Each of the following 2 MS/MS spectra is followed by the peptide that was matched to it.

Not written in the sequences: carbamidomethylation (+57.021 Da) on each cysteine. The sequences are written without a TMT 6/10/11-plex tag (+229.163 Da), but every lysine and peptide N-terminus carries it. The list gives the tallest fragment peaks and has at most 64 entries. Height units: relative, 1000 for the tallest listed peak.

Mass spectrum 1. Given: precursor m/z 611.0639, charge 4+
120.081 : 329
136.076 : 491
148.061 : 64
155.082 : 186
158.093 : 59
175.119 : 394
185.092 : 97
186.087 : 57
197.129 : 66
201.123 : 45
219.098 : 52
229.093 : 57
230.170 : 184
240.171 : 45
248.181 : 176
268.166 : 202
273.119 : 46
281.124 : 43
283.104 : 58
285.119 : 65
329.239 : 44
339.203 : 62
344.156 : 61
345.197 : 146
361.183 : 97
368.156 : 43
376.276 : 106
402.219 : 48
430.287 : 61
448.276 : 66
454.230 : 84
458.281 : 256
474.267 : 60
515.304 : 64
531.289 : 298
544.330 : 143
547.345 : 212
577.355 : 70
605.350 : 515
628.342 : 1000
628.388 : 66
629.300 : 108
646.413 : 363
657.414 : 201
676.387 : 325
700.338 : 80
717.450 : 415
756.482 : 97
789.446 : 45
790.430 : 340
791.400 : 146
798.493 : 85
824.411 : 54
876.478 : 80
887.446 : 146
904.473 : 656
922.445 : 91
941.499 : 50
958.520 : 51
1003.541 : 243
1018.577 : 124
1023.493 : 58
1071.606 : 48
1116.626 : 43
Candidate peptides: {"DLFANNVLSGGTTMYPGIADR": "99%"}
Molecular formula: C104[13C]4H170N27[15N]O34S
Precursor error: +0.2 ppm
Cleavages seen: 16 of 20
Peaks accounted for:
y6: 628.342
b6: 904.473
b3: 605.350
Imm-Y: 136.076
y1: 175.119
b5: 790.430
Imm-F: 120.081
b4: 676.387
y5: 531.289
b2: 458.281
b7: 1003.541
internal-PGI: 268.166
internal-PG: 155.082
tag ion: 230.170
b6-NH3: 887.446
b1: 345.197
y7: 791.400
y3: 361.183
y8: 922.445
internal-PGIAD: 454.230
a6: 876.478
a3: 577.355
internal-PGIA: 339.203
y3-NH3: 344.156
a2: 430.287
y4: 474.267
y1-NH3: 158.093
y9: 1023.493
internal-AN: 186.087
internal-NN: 229.093
y2-NH3: 273.119
internal-LS: 201.123
b8: 1116.626

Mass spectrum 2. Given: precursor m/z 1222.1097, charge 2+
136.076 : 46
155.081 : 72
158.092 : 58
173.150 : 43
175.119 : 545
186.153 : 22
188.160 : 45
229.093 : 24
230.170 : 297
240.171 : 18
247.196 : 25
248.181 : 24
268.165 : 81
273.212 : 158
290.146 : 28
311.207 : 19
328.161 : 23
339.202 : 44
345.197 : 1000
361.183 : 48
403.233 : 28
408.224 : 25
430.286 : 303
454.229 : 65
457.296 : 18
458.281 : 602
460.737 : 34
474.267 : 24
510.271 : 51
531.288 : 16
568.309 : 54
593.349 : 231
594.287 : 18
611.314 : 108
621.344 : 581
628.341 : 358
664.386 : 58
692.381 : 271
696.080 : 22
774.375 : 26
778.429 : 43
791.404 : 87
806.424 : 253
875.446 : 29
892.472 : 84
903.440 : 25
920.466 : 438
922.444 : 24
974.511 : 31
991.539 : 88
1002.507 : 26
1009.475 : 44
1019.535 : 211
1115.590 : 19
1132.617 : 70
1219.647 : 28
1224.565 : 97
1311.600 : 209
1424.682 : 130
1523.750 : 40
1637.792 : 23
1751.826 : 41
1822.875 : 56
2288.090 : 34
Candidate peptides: {"DLFANNVLSGGTSM[Oxidation]YPGIADR": "90%"}
Molecular formula: C103[13C]4H168N27[15N]O35S
Precursor error: -0.2 ppm
Cleavages seen: 9 of 20
Peaks accounted for:
b1: 345.197
b2: 458.281
y1: 175.119
y6: 628.341
a2: 430.286
tag ion: 230.170
y6-NH3: 611.314
y7: 791.404
internal-PGI: 268.165
internal-PG: 155.081
internal-PGIAD: 454.229
y1-NH3: 158.092
y3: 361.183
Imm-Y: 136.076
internal-PGIA: 339.202
y2: 290.146
y7-NH3: 774.375
y4: 474.267
internal-NN: 229.093
internal-NNV: 328.161
y5: 531.288

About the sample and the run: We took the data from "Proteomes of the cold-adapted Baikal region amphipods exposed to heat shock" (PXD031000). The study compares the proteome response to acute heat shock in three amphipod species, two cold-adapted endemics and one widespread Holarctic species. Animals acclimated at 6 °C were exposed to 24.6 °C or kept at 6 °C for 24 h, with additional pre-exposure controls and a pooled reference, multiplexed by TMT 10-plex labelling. Conditions of this sample: organism: Gammarus lacustris; material: whole body; mixed conditions: heat shock (24.6 °C, 24 h), control 6 °C before and after exposition, pooled reference. Protein digestion was performed with trypsin. Source instrument: Q Exactive. Processing: isotope clusters collapsed and converted to charge 1; other peaks left as measured.